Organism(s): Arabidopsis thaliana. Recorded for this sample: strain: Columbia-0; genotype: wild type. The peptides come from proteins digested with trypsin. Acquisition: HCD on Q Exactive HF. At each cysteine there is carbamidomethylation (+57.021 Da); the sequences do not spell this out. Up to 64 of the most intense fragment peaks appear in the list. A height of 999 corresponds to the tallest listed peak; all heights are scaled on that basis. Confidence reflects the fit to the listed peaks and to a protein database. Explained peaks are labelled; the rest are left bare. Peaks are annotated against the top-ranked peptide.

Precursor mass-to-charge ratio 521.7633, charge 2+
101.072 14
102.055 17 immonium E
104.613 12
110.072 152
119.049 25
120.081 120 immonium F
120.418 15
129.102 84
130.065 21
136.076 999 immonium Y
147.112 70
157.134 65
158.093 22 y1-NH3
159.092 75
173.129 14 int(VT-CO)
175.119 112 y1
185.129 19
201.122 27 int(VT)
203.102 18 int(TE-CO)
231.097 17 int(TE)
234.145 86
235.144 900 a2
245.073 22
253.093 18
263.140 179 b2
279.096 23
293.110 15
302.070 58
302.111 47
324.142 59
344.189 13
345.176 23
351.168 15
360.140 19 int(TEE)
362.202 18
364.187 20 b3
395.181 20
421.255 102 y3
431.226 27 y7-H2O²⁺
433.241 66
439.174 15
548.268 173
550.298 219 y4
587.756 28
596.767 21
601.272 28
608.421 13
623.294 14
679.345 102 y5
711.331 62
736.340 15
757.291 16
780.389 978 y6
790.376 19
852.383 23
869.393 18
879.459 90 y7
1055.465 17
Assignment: YVTEEFVR
ID confidence: 99%
Explained intensity: 73%
Backbone bonds with an ion: 6 of 7
Residues whose order the peaks leave open: F6-V7